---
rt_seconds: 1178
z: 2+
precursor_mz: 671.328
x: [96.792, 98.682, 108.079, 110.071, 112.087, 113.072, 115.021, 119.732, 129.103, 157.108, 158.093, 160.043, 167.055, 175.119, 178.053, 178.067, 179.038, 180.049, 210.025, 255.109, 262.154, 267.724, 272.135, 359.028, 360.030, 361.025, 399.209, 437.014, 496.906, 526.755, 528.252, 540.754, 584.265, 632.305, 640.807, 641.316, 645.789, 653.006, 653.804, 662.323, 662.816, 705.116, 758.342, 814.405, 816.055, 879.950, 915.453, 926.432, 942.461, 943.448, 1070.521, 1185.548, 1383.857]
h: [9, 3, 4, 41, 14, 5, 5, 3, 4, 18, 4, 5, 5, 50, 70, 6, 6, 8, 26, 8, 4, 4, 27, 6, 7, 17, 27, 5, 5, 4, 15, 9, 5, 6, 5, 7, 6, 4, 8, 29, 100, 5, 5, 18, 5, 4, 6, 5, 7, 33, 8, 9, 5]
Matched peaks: 175.119 (y_1), 262.154 (y_2), 399.209 (y_3), 528.252 (y_4), 758.342 (y_6), 942.461 (y_8), 1070.521 (y_9), 1185.548 (y_10), 272.135 (b_2), 814.405 (b_7), 943.448 (b_8), 540.754 (b_9++), 157.108 (y_1-H2O), 158.093 (y_1-NH3), 526.755 (y_9-H2O++), 255.109 (b_2-NH3), 915.453 (a_8), 662.323 (prec-H2O++), 662.816 (prec-NH3++), 110.071 (imm(H)), 112.087 (imm(R-NH3))
Potential peptides: {"RDQALTEEHSR": "near certain, 99%"}
Elemental formula: C53H88N20O21
Matched intensity: 62%
Cleavages seen: 8 of 10
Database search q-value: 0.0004
Residues the ladder does not order: A4-L5, T6-E7

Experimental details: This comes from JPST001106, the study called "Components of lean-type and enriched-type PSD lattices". The study purifies postsynaptic density lattices from rat forebrain synaptic plasma membranes using different octylglucoside detergent concentrations, giving enriched-type and lean-type preparations. Shotgun proteomics of detergent-soluble and insoluble fractions identifies a minimum essential cytoskeleton, tubulin-based, and associated non-essential proteins. Sample details: organism: Rattus norvegicus. Digestion enzyme: trypsin. The instrument in this experiment was Q Exactive; ions were fragmented by HCD.